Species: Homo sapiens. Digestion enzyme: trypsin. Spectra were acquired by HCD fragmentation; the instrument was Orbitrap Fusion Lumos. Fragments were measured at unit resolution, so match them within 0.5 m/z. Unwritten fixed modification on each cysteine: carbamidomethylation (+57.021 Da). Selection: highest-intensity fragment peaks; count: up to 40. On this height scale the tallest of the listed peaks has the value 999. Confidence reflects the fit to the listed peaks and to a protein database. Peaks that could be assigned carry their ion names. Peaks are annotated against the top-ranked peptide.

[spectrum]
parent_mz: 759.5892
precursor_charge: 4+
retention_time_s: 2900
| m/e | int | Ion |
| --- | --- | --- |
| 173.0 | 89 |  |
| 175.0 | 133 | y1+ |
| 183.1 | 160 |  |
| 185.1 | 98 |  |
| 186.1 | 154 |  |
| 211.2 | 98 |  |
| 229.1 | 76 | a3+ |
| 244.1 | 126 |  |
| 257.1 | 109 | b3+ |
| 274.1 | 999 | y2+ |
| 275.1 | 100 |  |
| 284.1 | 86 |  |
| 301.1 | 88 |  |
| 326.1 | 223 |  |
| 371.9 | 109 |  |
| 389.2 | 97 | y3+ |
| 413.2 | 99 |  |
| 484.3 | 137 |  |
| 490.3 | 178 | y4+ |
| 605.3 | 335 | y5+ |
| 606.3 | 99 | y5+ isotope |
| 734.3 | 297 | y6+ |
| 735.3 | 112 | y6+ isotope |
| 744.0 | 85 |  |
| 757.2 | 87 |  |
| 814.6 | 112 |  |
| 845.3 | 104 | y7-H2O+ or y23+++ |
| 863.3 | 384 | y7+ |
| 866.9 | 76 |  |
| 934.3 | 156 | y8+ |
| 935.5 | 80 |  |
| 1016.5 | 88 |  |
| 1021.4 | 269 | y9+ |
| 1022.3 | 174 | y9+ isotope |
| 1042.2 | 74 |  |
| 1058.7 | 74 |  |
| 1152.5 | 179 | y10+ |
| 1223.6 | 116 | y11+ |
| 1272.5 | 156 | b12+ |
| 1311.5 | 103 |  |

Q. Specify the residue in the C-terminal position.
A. That is arginine (R).

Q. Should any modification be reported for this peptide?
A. No, none.

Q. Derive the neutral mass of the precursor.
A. 3034.328 Da, from (m/z − 1.00728) × 4.

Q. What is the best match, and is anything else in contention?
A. AGQDMGLEHGFEKPLDSAMSAEEDTDVR, very high

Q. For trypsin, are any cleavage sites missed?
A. There are none.

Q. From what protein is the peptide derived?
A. M-phase phosphoprotein 8 (MPHOSPH8, Q99549), residues 300 to 327.

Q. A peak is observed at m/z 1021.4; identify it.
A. m/z: 1021.4 | Ion: y9+ | Description: the last 9 residues (SAEEDTDVR), charge 1+